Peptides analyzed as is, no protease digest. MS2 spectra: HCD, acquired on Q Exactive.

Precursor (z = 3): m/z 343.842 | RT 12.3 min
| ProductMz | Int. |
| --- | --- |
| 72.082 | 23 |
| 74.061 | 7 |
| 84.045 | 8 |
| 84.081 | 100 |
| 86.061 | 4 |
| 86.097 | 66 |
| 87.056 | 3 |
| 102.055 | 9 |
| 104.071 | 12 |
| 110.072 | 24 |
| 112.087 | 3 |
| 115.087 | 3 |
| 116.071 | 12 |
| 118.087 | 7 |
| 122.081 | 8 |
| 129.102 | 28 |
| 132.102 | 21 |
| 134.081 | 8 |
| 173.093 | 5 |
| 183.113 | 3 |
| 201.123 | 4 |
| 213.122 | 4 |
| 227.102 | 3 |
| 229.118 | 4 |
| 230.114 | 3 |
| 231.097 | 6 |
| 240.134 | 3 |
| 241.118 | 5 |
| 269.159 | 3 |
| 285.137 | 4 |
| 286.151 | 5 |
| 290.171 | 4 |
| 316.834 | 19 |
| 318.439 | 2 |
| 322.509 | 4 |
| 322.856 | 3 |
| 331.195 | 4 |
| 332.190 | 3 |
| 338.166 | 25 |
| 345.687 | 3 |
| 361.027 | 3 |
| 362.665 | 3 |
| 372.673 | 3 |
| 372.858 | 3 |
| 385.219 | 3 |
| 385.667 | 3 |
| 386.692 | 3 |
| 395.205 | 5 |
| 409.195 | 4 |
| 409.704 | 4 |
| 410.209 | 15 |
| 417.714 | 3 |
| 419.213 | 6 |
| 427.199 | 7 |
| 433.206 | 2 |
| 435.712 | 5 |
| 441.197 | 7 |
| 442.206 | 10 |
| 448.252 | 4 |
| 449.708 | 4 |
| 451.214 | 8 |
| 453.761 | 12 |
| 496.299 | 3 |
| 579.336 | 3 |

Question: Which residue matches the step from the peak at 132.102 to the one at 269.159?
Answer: A gap of 137.057 fits histidine (H), residue mass 137.059.

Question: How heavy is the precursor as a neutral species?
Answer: A neutral mass of 1028.504 Da follows from (m/z − 1.00728) × 3.

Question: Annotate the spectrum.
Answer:
132.102	y1
269.159	y2
496.299	y4
386.692	y6++
451.214	y7++
579.336	y5-CH4SO
419.213	y7-CH4SO++
442.206	y7-H2O++
240.134	b2-H2O
241.118	b2-NH3
372.673	b6-NH3++
441.197	b7-NH3++
322.509	precursor-CH4SO+++
338.166	precursor-NH3+++
84.045	imm E-H2O
84.081	imm K-NH3
86.097	imm L/I
102.055	imm E
110.072	imm H
112.087	imm R-NH3

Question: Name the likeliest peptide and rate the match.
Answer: KEEM[+15.9949]ARHL
Conf.: 99%

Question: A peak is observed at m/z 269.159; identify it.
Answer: m/z 269.159 = y2; the last 2 residues (HL), charge 1+.